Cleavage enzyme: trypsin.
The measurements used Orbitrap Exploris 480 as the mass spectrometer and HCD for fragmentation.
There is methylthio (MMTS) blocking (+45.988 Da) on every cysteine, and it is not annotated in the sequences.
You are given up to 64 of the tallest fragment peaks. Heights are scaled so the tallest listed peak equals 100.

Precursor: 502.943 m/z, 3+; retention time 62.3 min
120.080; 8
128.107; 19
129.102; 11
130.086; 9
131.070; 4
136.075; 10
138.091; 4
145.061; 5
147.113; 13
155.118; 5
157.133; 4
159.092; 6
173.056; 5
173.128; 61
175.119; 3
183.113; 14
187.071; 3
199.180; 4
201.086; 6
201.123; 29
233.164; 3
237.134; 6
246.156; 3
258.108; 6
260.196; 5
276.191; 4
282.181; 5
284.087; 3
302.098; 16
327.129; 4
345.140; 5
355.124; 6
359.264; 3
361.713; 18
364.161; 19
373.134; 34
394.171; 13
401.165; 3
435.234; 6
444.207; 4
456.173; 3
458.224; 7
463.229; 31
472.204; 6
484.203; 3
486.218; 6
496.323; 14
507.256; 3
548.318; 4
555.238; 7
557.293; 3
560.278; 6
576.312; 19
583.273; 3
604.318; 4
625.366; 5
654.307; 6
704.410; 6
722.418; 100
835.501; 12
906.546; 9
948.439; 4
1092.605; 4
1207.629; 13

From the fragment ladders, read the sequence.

Neutral mass 1505.807 Da (precursor m/z 502.943, 3+).

y-ion series, C-terminus onward, starting at 19.018 (water plus a proton):
y1 147.113: +128.095 = K
y2 260.196: +113.083 = L/I
y3 359.264: +99.068 = V
y4 496.323: +137.059 = H
y5 625.366: +129.043 = E
y6 722.418: +97.052 = P
y7 835.501: +113.083 = L/I
y8 906.546: +71.045 = A
y10 1092.605: +186.059 = maybe A + D, or E + G; order not shown
y11 1207.629: +115.024 = a gap consistent with D
Mass difference, last y ion to MH+: 299.19 = a gap that this step does not resolve

That gives [gap 299.19][gap 115.024][gap 186.059]ALPEHVLK; these steps do not settle the rest. Mass does not tell L from I, so L stands for either.

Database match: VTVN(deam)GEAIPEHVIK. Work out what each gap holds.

Gap 299.19 -> VTV (299.185)
Gap 115.024 -> N(deam) (115.027)
Gap 186.059 -> GE (186.064)
Calculated mass 1505.809 Da; observed 1505.807 Da.

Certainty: 99%
Identified fragments:
y1: 147.11
y2: 260.20
y3: 359.26
y4: 496.32
y5: 625.37
y6: 722.42
y6²⁺: 361.71
y7: 835.50
y8: 906.55
y10: 1092.61
y11: 1207.63
y11²⁺: 604.32
b2: 201.12
y1-H2O: 129.10
y1-NH3: 130.09
y6-H2O: 704.41
b2-H2O: 183.11
b3-H2O: 282.18
b6-H2O: 583.27
b7-H2O: 654.31
a2: 173.13
int. N(deam)G-CO: 145.06
int. N(deam)G: 173.06
int. GE: 187.07
int. EA: 201.09
int. HV: 237.13
int. GEA: 258.11
int. N(deam)GE-H2O: 284.09
int. N(deam)GE: 302.10
int. PEH: 364.16
int. N(deam)GEA: 373.13
int. VN(deam)GE: 401.17
int. PEHV: 463.23
int. PEHVI: 576.31